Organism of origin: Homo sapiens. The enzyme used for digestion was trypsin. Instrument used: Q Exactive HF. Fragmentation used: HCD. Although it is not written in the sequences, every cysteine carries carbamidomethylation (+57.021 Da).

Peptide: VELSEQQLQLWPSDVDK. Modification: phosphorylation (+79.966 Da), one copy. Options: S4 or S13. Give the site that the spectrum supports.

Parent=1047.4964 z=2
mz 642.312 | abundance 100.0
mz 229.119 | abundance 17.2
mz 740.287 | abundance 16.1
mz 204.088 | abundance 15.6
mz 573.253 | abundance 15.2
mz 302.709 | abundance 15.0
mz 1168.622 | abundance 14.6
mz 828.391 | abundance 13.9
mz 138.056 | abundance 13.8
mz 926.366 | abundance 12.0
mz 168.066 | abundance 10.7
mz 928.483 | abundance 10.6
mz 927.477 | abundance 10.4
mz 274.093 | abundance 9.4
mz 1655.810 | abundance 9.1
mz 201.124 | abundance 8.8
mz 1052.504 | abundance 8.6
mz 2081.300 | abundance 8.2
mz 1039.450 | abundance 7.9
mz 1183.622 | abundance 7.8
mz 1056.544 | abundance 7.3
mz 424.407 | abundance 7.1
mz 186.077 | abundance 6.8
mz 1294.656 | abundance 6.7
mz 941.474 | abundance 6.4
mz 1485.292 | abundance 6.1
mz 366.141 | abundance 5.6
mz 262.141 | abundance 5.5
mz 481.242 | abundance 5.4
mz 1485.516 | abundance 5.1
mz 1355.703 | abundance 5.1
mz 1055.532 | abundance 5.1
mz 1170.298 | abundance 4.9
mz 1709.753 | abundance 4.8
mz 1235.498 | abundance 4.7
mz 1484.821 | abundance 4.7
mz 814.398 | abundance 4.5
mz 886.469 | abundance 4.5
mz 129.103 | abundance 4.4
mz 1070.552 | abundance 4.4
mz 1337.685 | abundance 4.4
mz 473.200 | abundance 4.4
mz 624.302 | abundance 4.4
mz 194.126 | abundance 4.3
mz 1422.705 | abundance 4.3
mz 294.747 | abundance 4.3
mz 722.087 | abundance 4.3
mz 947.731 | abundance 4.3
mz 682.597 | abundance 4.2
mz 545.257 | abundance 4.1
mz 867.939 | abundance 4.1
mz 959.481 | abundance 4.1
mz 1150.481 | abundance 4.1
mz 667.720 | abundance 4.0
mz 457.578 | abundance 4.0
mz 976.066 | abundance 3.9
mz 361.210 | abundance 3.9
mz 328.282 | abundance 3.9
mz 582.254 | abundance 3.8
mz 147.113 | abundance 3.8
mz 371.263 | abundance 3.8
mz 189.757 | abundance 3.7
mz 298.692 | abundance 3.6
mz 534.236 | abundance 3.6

The site that agrees with y6 at 740.287, y7 at 926.366 and b10 at 1168.622 is S13 and not S4. So it is S13: VELSEQQLQLWPS[Phospho]DVDK.

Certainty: 0.99
Fragment assignments: 129.10 -> y1-H2O, 147.11 -> y1, 201.12 -> a2, 229.12 -> b2, 262.14 -> y2, 361.21 -> y3, 473.20 -> int(SEQQ), 545.26 -> y5-H3PO4, 642.31 -> y6-H3PO4, 740.29 -> y6, 814.40 -> b7, 828.39 -> y7-H3PO4, 926.37 -> y7, 927.48 -> b8, 928.48 -> b8 iso1, 941.47 -> y8-H3PO4, 1039.45 -> y8, 1055.53 -> b9, 1150.48 -> y9-NH3, 1168.62 -> b10, 1337.69 -> b11-NH3